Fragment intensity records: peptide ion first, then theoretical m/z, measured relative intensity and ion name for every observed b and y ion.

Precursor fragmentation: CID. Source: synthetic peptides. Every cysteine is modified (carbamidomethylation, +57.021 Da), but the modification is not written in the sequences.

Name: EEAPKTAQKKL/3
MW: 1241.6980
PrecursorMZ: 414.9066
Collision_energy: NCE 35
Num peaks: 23
130.602 1 y2(2+)
132.102 27 y1
259.092 96 b2
260.197 36 y2
278.142 2 b5(2+)
294.197 26 y5(2+)
330.130 23 b3
344.721 78 y6(2+)
364.185 15 b7(2+)
388.292 37 y3
408.769 98 y7(2+)
427.182 33 b4
457.295 999 y8(2+)
492.814 718 y9(2+)
516.350 27 y4
555.277 4 b5
556.309 881 b10(2+)
557.335 102 y10(2+)
587.388 6 y5
656.325 2 b6
688.435 4 y6
727.362 23 b7
983.516 1 b9

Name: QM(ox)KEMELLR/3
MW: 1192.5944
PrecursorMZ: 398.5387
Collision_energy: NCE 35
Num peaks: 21
175.119 478 y1
201.147 218 y3(2+)
202.602 6 b3(2+)
265.668 50 y4(2+)
267.123 28 b4(2+)
276.101 42 b2
288.203 999 y2
331.189 172 y5(2+)
332.643 80 b5(2+)
395.710 2 y6(2+)
401.287 164 y3
404.196 12 b3
453.707 52 b7(2+)
459.758 288 y7(2+)
530.330 934 y4
533.239 189 b4
533.275 189 y8(2+)
661.370 64 y5
664.279 8 b5
790.413 21 y6
793.322 7 b6

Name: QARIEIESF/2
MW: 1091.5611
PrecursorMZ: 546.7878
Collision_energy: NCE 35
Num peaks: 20
166.086 259 y1
200.103 13 b2
235.148 178 b4(2+)
253.118 599 y2
356.204 103 b3
356.211 103 b6(2+)
382.161 325 y3
420.732 214 b7(2+)
447.240 39 y7(2+)
464.248 999 b8(2+)
469.288 57 b4
495.245 153 y4
598.331 168 b5
624.288 31 y5
711.415 462 b6
737.372 53 y6
840.457 797 b7
893.473 48 y7
927.489 340 b8
964.510 9 y8

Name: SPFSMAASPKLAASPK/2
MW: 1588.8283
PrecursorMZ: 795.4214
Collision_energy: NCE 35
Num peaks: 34
244.166 224 y2
331.198 178 y3
332.160 150 b3
402.235 173 y4
406.255 46 y8(2+)
419.193 108 b4
473.272 179 y5
485.290 26 y10(2+)
520.809 97 y11(2+)
550.233 205 b5
559.289 97 b11(2+)
586.329 320 y12(2+)
586.356 320 y6
621.270 352 b6
629.845 204 y13(2+)
630.326 476 b13(2+)
692.307 236 b7
714.451 244 y7
722.369 240 b15(2+)
751.905 177 y15(2+)
779.339 999 b8
811.504 732 y8
876.392 63 b9
898.536 884 y9
969.573 865 y10
1004.487 74 b10
1040.610 628 y11
1117.571 79 b11
1171.650 185 y12
1188.608 75 b12
1258.682 111 y13
1259.645 420 b13
1346.677 162 b14
1405.751 22 y14

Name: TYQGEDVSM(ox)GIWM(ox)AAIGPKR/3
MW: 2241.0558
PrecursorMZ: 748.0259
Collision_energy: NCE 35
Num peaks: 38
229.148 3 y4(2+)
265.118 72 b2
285.690 5 y5(2+)
303.214 1 y2
321.208 9 y6(2+)
356.727 8 y7(2+)
393.177 48 b3
400.267 9 y3
430.245 22 y8(2+)
450.198 23 b4
457.288 45 y4
523.284 52 y9(2+)
570.372 24 y5
579.241 32 b5
608.337 76 y11(2+)
641.409 23 y6
681.855 58 y12(2+)
694.268 48 b6
712.446 46 y7
725.371 344 y13(2+)
774.905 172 y14(2+)
793.336 27 b7
832.418 250 y15(2+)
859.482 14 y8
880.368 25 b8
896.940 119 y16(2+)
925.450 999 y17(2+)
989.480 907 y18(2+)
1027.404 15 b9
1034.479 46 b19(2+)
1045.561 19 y9
1071.011 9 y19(2+)
1084.425 8 b10
1158.645 2 y10
1197.509 5 b11
1383.589 2 b12
1672.698 1 b15
1785.782 2 b16

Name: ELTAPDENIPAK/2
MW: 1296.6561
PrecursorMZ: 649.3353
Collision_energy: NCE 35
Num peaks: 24
218.150 7 y2
243.134 26 b2
315.203 246 y3
344.182 32 b3
415.219 74 b4
428.287 19 y4
442.230 142 y8(2+)
477.748 70 y9(2+)
512.271 3 b5
528.272 89 y10(2+)
542.330 17 y5
584.814 13 y11(2+)
627.298 8 b6
671.372 16 y6
756.341 3 b7
786.399 18 y7
870.384 4 b8
883.452 999 y8
954.489 113 y9
983.468 127 b9
1055.537 118 y10
1080.521 1 b10
1151.558 5 b11
1168.621 1 y11

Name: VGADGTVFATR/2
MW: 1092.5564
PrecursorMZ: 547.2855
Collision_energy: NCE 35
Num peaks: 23
157.097 34 b2
175.119 37 y1
228.134 105 b3
276.167 142 y2
297.174 30 y5(2+)
343.161 385 b4
347.204 258 y3
376.208 4 y7(2+)
400.183 73 b5
469.241 149 y9(2+)
494.272 999 y4
497.751 107 y10(2+)
501.230 118 b6
593.341 607 y5
600.299 166 b7
694.388 260 y6
747.367 76 b8
751.410 867 y7
818.404 58 b9
866.437 474 y8
919.452 68 b10
937.474 195 y9
994.495 252 y10

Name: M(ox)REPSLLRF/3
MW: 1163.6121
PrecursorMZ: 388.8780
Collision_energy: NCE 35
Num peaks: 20
152.576 1 b2(2+)
166.086 1 y1
304.144 14 b2
322.187 165 y2
365.681 151 b6(2+)
366.724 142 y6(2+)
422.223 81 b7(2+)
431.245 3 y7(2+)
433.186 167 b3
435.271 999 y3
500.274 152 b8(2+)
509.296 32 y8(2+)
530.239 13 b4
548.355 421 y4
617.271 235 b5
635.388 53 y5
730.355 35 b6
732.440 10 y6
843.439 1 b7
861.483 1 y7

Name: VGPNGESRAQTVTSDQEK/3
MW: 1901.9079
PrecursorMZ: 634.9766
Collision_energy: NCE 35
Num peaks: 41
202.611 5 y3(2+)
254.150 18 b3
260.124 3 y4(2+)
276.155 17 y2
368.193 68 b4
399.199 37 b8(2+)
403.698 40 y7(2+)
404.214 90 y3
425.214 29 b5
434.717 13 b9(2+)
454.222 25 y8(2+)
498.746 306 b10(2+)
518.251 64 y9(2+)
519.241 73 y4
549.270 225 b11(2+)
553.770 397 y10(2+)
554.257 141 b6
598.805 424 b12(2+)
606.273 267 y5
631.820 9 y11(2+)
641.289 24 b7
649.328 98 b13(2+)
692.844 26 b14(2+)
707.321 637 y6
739.858 357 y13(2+)
750.358 161 b15(2+)
768.368 999 y14(2+)
797.390 346 b8
806.389 425 y7
825.390 413 y15(2+)
868.427 24 b9
873.916 598 y16(2+)
878.908 93 b17(2+)
902.427 580 y17(2+)
907.437 365 y8
996.486 44 b10
1035.495 29 y9
1097.533 28 b11
1106.532 16 y10
1196.602 11 b12
1384.682 2 b14

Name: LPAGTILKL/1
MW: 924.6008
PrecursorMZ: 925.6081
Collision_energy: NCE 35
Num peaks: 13
260.197 8 y2
282.181 6 b3
339.203 20 b4
373.281 19 y3
440.250 119 b5
486.365 34 y4
553.334 553 b6
587.413 20 y5
644.434 208 y6
666.419 366 b7
715.471 80 y7
794.513 999 b8
812.524 230 y8

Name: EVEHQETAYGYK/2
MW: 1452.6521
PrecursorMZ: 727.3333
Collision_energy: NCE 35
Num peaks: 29
229.118 12 b2
310.176 58 y2
358.161 12 b3
367.198 205 y3
416.198 2 y7(2+)
427.188 5 b7(2+)
480.227 7 y8(2+)
495.220 108 b4
530.261 233 y4
544.238 5 b9(2+)
548.757 999 y9(2+)
572.749 10 b10(2+)
601.298 145 y5
613.278 366 y10(2+)
623.278 121 b5
654.281 22 b11(2+)
662.812 209 y11(2+)
702.346 293 y6
752.321 91 b6
831.388 479 y7
853.369 41 b7
924.406 111 b8
959.447 710 y8
1087.469 147 b9
1096.506 260 y9
1144.491 126 b10
1225.548 94 y10
1307.554 134 b11
1324.617 2 y11

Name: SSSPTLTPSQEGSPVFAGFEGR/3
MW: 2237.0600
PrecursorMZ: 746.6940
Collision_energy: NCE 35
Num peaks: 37
232.140 22 y2
262.103 3 b3
283.140 5 y5(2+)
359.156 7 b4
361.183 42 y3
392.193 25 y7(2+)
460.204 24 b5
490.253 999 y9(2+)
508.251 118 y4
533.769 72 y10(2+)
562.280 30 y11(2+)
565.273 630 y5
573.288 50 b6
626.801 29 y12(2+)
636.310 326 y6
674.336 77 b7
690.831 37 y13(2+)
771.388 16 b8
782.873 106 y15(2+)
783.378 721 y7
833.397 188 y16(2+)
858.420 29 b9
882.447 100 y8
889.939 12 y17(2+)
940.463 30 y18(2+)
979.500 457 y9
986.479 22 b10
988.989 88 y19(2+)
1032.505 31 y20(2+)
1066.532 23 y10
1076.021 1 y21(2+)
1115.521 5 b11
1123.553 50 y11
1172.543 9 b12
1252.596 6 y12
1259.575 56 b13
1455.696 4 b15

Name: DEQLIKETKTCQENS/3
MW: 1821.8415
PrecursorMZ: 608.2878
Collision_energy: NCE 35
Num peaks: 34
220.093 28 y2
245.077 86 b2
349.135 25 y3
364.203 23 b6(2+)
373.135 86 b3
428.724 36 b7(2+)
477.194 46 y4
479.248 57 b8(2+)
484.211 45 y8(2+)
486.219 142 b4
543.295 166 b9(2+)
548.732 35 y9(2+)
593.819 207 b10(2+)
599.304 385 b5
612.780 28 y10(2+)
637.225 27 y5
669.322 53 y11(2+)
673.835 83 b11(2+)
725.864 62 y12(2+)
727.398 37 b6
737.864 485 b12(2+)
738.272 485 y6
789.893 119 y13(2+)
802.385 999 b13(2+)
854.415 19 y14(2+)
856.441 79 b7
859.407 872 b14(2+)
866.367 25 y7
957.489 115 b8
967.415 9 y8
1085.584 13 b9
1096.458 5 y9
1186.631 1 b10
1346.662 3 b11